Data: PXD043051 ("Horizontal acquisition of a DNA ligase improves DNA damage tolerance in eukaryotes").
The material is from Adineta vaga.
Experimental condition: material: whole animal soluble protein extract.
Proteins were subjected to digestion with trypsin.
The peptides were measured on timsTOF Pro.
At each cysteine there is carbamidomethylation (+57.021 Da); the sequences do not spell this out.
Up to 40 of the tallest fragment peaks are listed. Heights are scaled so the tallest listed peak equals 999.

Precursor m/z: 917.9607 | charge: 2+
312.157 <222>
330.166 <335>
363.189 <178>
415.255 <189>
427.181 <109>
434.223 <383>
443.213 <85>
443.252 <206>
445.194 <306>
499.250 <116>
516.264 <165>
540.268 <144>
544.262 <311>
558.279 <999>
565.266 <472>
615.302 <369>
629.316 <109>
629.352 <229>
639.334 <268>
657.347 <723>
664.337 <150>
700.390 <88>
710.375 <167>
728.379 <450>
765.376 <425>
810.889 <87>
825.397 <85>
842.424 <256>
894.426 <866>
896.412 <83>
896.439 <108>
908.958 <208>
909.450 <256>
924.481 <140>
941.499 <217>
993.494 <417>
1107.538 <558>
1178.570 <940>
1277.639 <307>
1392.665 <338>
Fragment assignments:
mz,ion
363.189,y3
434.223,y4
565.266,y5
664.337,y6
765.376,y7
894.426,y8
993.494,y9
1107.538,y10
1178.570,y11
1277.639,y12
639.334,y12^2
1392.665,y13
810.889,y15^2
330.166,b3
443.252,b4
558.279,b5
657.347,b6
728.379,b7
842.424,b8
941.499,b9
312.157,b3-H2O
540.268,b5-H2O
710.375,b7-H2O
825.397,b8-NH3
924.481,b9-NH3
415.255,a4
629.352,a6
700.390,a7
908.958,precursor-H2O^2
909.450,precursor-NH3^2
443.213,DLDV internal
445.194,TDLD internal
Shortlist: {"LTDLDVANVETVMASEK": "firm"}
Mods: none
Molecular formula: C77H131N19O30S
Calculated mass: 1833.9030 Da
Precursor error: +2.1 ppm
Intensity explained: 89%
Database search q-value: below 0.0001
Residues whose order the peaks leave open: L1-T2, S15-K17